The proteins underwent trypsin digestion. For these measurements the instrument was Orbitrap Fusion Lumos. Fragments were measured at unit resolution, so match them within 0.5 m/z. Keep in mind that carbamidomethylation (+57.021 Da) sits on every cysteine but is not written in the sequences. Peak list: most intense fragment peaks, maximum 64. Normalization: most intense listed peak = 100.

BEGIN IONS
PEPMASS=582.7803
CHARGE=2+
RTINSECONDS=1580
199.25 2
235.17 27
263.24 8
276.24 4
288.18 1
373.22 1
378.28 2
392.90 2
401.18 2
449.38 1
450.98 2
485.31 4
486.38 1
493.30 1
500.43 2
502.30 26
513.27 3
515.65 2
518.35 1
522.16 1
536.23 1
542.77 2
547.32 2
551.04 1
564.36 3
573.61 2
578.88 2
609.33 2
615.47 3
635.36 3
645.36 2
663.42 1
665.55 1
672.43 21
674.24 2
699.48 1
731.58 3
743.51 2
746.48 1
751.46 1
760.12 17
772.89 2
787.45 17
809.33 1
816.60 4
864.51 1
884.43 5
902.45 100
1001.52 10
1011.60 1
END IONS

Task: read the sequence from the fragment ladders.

A neutral mass of 1163.546 Da follows from the precursor at m/z 582.7803 with charge 2+.

y series, read from the C-terminus, beginning at water plus a proton (19.018):
y2 276.24: +257.22 = a gap consistent with A + W, or C(+57.02) + P, or E + K/Q, or R + T
y4 502.30: +226.06 = a gap consistent with E + P, or L/I + L/I
y5 615.47: +113.17 = L/I
y6 672.43: +56.96 = G
y7 787.45: +115.02 = D
y8 902.45: +115.00 = D
y9 1001.52: +99.07 = V
Last y ion to whole peptide (MH+): 163.03 = Y

b ladder from the N-terminus, baseline proton = 1.007:
b2 263.24: +262.23 = a gap consistent with D + F, or D + M(+15.99), or M + M, or V + Y
b3 378.28: +115.04 = D

Combined: YVDDGL<gap 226.06><gap 257.22>. These steps give only the mass of each gap. L = Leu or Ile.

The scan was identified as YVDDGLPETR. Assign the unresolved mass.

226.06 = PE (calculated 226.095)
257.22 = TR (calculated 257.149)
Whole peptide: calculated 1163.546 Da, measured 1163.546.

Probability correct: 99%
Annotated peaks: a2 (235.17) | b2 (263.24) | y2 (276.24) | b3 (378.28) | y4-NH3 (485.31) | y4-NH3 iso1 (486.38) | y4 (502.30) | y5 (615.47) | a6 (635.36) | y6 (672.43) | y7 (787.45) | y8-H2O (884.43) | y8 (902.45) | y9 (1001.52)